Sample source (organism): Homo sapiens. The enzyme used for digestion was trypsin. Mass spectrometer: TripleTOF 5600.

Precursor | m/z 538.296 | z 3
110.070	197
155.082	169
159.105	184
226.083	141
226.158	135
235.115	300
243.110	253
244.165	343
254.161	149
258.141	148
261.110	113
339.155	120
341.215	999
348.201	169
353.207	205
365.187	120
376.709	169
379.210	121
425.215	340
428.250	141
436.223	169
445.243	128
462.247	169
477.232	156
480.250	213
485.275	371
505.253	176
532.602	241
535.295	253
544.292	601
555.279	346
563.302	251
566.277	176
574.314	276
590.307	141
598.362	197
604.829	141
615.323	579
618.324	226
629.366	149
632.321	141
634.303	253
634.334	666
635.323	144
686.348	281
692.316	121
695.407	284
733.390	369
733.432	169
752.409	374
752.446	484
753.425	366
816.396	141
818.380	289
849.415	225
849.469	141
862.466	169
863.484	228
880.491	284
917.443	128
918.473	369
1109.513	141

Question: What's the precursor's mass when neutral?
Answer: Neutral mass: 1611.866 Da; formula: (m/z − 1.00728) × 3.

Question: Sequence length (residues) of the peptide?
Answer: The peptide is 16 residues long.

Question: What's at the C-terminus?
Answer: Lysine, i.e. K.

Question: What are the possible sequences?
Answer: TPHVQAVQGPLGSPPK
Estimated confidence: 0.99

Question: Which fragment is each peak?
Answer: 244.165 y2 | 341.215 y3 | 428.250 y4 | 485.275 y5 | 598.362 y6 | 695.407 y7 | 880.491 y9 | 563.302 b5 | 634.334 b6 | 733.390 b7 | 918.473 b9 | 862.466 y9-H2O | 535.295 a5 | 462.247 int PHVQ | 110.070 imm(H)

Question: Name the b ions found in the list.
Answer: b5, b6, b7 and b9.

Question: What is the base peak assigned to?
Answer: m/z 341.215 is due to y3, that is, the last 3 residues (PPK), charge 1+.